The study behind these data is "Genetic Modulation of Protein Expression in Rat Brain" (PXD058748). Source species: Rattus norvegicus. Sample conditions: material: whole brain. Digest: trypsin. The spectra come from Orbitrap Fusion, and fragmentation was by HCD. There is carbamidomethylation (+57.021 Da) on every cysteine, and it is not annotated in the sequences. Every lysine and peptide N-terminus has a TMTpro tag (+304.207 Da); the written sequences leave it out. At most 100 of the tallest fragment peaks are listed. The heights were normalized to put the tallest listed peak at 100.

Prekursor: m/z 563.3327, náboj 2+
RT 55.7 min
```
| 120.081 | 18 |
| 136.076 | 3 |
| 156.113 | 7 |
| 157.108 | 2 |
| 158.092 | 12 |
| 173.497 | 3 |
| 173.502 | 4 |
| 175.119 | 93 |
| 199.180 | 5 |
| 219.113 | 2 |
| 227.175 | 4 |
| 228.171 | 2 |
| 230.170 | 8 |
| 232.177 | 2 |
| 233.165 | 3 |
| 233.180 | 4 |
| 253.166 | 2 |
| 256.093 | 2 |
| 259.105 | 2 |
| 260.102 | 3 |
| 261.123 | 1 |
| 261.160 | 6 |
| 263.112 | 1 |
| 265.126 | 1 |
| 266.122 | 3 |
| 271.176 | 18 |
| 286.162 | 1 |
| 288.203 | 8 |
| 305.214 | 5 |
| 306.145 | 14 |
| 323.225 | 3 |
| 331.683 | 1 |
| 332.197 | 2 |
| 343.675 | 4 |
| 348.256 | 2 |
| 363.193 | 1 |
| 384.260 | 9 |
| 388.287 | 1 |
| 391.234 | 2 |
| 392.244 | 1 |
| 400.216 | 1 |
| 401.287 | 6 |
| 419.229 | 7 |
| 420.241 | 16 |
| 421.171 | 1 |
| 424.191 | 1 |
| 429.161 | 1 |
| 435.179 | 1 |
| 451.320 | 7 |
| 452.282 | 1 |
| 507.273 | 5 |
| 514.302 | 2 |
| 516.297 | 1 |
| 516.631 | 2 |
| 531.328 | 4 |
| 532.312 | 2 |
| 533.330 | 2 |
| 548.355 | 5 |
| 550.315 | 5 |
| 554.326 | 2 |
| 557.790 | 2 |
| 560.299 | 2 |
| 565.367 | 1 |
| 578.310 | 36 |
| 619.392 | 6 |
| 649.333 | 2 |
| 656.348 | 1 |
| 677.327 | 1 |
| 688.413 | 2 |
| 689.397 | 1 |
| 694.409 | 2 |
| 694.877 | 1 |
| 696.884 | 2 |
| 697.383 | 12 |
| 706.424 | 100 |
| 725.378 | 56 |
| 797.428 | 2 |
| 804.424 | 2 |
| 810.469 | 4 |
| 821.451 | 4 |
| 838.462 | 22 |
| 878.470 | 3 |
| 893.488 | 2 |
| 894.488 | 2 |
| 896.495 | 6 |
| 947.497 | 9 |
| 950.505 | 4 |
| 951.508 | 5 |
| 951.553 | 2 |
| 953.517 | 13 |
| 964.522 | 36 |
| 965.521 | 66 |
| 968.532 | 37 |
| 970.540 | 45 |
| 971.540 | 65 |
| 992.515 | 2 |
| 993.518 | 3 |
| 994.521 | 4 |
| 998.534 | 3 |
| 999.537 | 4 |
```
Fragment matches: {"175.119": "y1 +R", "288.203": "y2 +L", "401.287": "y3 +L", "548.355": "y4 +F", "619.392": "y5 +A", "706.424": "y6 +S", "420.241": "b1 +D", "507.273": "b2 +S", "578.310": "b3 +A", "725.378": "b4 +F", "838.462": "b5 +L", "951.553": "b6 +L", "157.108": "y1-H2O", "158.092": "y1-NH3", "271.176": "y2-NH3", "384.260": "y3-NH3", "531.328": "y4-NH3", "688.413": "y6-H2O", "689.397": "y6-NH3", "560.299": "b3-H2O", "392.244": "a1", "550.315": "a3", "697.383": "a4", "810.469": "a5", "554.326": "prec-H2O++", "199.180": "int. LL-CO", "219.113": "int. AF", "227.175": "int. LL", "233.165": "int. FL-CO", "261.160": "int. FL", "306.145": "int. SAF", "332.197": "int. AFL", "419.229": "int. SAFL", "120.081": "F immonium", "305.214": "whole tag"}
Suggested sequence: DSAFLLR (confidence 0.98)
Theoretical neutral mass: 1124.6514 Da; Precursor mass error: -0.5 ppm; Protein: Retinaldehyde-binding protein 1 (Rlbp1, A6JC48); Protein's organism: Rattus norvegicus